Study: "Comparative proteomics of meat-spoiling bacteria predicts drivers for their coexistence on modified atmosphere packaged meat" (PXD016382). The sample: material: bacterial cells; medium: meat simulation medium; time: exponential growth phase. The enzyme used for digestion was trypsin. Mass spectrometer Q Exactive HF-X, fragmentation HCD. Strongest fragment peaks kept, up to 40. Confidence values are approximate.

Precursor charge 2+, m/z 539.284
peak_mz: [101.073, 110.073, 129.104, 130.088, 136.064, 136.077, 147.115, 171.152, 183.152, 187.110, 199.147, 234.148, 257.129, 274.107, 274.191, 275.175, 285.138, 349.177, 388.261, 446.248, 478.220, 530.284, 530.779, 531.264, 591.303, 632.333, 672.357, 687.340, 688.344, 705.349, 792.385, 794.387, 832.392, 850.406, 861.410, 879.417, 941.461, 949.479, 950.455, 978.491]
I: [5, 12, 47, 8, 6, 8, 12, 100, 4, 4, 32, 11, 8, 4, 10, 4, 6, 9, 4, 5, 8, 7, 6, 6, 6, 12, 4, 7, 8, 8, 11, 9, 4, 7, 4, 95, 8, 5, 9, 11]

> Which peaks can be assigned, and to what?
147.12 y1 | 234.15 y2 | 349.18 y3 | 478.22 y4 | 591.30 y5 | 705.35 y6 | 792.39 y7 | 879.42 y8 | 978.49 y9 | 199.15 b2 | 129.10 y1-H2O | 130.09 y1-NH3 | 687.34 y6-H2O | 861.41 y8-H2O | 171.15 a2 | 187.11 int(VS)

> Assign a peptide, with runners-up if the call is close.
VVSSNLEDSK (confident)

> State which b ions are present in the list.
b2.

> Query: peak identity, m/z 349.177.
The peak at m/z 349.177 is assigned to y3, which represents the last 3 residues (DSK), charge 1+.

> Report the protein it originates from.
Bifunctional protein GlmU (glmU, A0AAW8R9D3, Carnobacterium divergens), residues 310 to 319.